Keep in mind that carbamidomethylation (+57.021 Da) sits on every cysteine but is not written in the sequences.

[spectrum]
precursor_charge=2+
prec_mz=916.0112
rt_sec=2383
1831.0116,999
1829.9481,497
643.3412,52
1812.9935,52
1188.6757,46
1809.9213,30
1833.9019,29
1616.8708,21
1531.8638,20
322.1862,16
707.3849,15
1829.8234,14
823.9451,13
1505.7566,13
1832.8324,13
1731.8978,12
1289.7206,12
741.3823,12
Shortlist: {"LADKNTPTGLIAYQLGR": 0.90}
Calculated monoisotopic mass: 1829.9999 Da
Explained intensity: 62%
Annotated peaks: b6 = 643.3412 | y6 = 707.3849 | y15^2 = 823.9451 | y11 = 1188.6757 | y12 = 1289.7206 | y14 = 1531.8638 | precursor = 1831.0116

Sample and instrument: Organism: Chryseobacterium nematophagum. Proteolytic enzyme: trypsin. MS instrument: timsTOF HT.